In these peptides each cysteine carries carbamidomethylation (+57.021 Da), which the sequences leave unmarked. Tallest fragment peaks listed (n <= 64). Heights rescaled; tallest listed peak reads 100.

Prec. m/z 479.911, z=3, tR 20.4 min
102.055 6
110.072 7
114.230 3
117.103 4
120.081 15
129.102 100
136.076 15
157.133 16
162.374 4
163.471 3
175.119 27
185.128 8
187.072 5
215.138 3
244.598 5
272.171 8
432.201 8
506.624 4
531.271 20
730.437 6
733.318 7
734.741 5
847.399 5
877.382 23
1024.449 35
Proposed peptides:
1) LATKFGSSDVCPR - 99%
Mods: only the fixed ones | Matched intensity: 47% | Bonds covered: 7 of 12 | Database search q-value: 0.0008 | Order taken from the database: L1-A2, T3-K4, G6-D9
Peak assignments:
120.081  imm. F
157.133  a2
175.119  y1
185.128  b2
272.171  y2
432.201  y3
531.271  y4
877.382  y8
1024.449  y9

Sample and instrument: The sample was prepared from Salmo salar. Sample details: material: skin mucus; time: 7 weeks of feeding. Proteins were cut into peptides with trypsin. The peptide ions were fragmented by HCD; the mass spectrometer was Q Exactive.